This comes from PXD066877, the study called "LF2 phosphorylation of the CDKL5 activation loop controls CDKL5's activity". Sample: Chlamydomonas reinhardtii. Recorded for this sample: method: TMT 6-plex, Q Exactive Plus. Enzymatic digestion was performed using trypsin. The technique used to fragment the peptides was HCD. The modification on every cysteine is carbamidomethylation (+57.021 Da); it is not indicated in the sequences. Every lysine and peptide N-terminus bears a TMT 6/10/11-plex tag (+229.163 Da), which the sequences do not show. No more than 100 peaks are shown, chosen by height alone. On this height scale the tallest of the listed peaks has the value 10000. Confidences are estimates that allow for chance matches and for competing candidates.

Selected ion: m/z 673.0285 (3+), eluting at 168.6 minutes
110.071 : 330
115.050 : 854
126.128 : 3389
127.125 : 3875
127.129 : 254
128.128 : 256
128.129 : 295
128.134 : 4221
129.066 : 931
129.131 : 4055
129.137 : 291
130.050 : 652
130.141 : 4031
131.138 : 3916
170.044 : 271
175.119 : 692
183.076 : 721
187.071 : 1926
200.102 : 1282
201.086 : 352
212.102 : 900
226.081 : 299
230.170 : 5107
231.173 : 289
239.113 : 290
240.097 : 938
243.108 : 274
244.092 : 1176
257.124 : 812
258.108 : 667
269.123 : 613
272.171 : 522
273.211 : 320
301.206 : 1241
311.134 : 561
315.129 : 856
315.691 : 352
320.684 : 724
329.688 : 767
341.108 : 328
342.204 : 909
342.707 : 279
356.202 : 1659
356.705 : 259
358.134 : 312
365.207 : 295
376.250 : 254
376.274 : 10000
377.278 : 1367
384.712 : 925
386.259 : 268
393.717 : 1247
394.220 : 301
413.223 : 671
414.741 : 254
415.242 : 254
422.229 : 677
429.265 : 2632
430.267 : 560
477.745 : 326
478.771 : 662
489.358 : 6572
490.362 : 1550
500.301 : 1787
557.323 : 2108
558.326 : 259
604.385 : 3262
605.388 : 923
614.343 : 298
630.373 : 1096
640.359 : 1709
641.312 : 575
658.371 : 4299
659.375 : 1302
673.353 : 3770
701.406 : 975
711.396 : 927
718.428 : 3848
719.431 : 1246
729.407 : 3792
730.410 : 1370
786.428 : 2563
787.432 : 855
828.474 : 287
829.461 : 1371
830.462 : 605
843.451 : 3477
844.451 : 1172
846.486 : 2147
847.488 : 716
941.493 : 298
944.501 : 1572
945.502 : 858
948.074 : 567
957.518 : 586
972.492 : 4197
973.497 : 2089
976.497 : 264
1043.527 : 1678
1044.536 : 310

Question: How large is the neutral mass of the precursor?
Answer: 2016.064 Da, from (m/z − 1.00728) × 3.

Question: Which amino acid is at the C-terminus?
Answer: K (lysine).

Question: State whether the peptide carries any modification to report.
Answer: Nope.

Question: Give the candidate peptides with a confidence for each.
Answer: AQAGTAGGEAQQNDIK
Match confidence: very high, 99%

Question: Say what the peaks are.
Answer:
115.050: internal-GG
126.128: reporter
127.125: reporter
127.129: reporter
128.128: reporter
128.129: reporter
128.134: reporter
129.066: internal-AG
129.131: reporter
129.137: reporter
130.141: reporter
131.138: reporter
183.076: internal-EA-H2O
187.071: internal-GE
200.102: internal-QA
201.086: internal-EA
226.081: internal-GGE-H2O
230.170: whole tag
231.173: whole tag 13C
240.097: internal-GEA-H2O
243.108: internal-QN
244.092: internal-GGE
257.124: internal-QQ
258.108: internal-GEA
273.211: a1+
301.206: b1+
315.129: internal-AGGE
358.134: internal-QND
376.274: y1+
377.278: y1+ 13C
414.741: y5-H2O++
415.242: y5-H2O++ 13C
429.265: b2+
430.267: b2+ 13C
478.771: y6-H2O++
489.358: y2+
490.362: y2+ 13C
500.301: b3+
557.323: b4+
558.326: b4+ 13C
604.385: y3+
605.388: y3+ 13C
630.373: a5+
640.359: b5-H2O+
658.371: b5+
659.375: b5+ 13C
701.406: y4-NH3+
711.396: b6-H2O+
718.428: y4+
719.431: y4+ 13C
729.407: b6+
730.410: b6+ 13C
786.428: b7+
787.432: b7+ 13C
828.474: y5-H2O+
829.461: y5-NH3+
830.462: y5-NH3+ 13C
843.451: b8+
844.451: b8+ 13C
846.486: y5+
847.488: y5+ 13C
944.501: a9+
945.502: a9+ 13C
957.518: y6-NH3+
972.492: b9+
973.497: b9+ 13C
1043.527: b10+
1044.536: b10+ 13C

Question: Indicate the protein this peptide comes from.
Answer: Uncharacterized protein (CHLRE_17g703850v5, A8IPZ5), residues 111 to 126; it is shared, with other genes numbering 1.

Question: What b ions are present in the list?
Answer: b1, b2, b3, b4, b5, b6, b7, b8, b9 and b10.

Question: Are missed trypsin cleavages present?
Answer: None present.

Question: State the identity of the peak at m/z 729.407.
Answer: The ion at m/z 729.407 is b6+, corresponding to the first 6 residues (AQAGTA), charge 1+.